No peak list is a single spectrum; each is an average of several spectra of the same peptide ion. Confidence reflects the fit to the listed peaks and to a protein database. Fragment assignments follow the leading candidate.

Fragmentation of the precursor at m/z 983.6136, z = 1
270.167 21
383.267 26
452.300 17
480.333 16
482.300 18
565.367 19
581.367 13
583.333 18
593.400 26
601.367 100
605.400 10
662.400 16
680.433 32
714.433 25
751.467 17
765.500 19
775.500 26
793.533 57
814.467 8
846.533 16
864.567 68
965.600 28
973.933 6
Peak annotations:
ion	m/z
y6	601.367
y7	714.433
b4	383.267
b5	480.333
b6	593.400
b7	680.433
b8	793.533
b9	864.567
y6-H2O	583.333
b7-H2O	662.400
b8-H2O	775.500
b9-H2O	846.533
p-H2O	965.600
internal PISLA	482.300
Call: AVVLPISLAT, 0.99
Modified residues: none
Molecular formula: C46H82N10O13
Cleavages seen: 7 of 9
From protein: Cystathionine gamma-lyase (Cth, P18757)
Organism: Rattus norvegicus
Stretches of unproven order: A1-V3

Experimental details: The origin of the sample is Rattus norvegicus. The method of fragmentation was CID.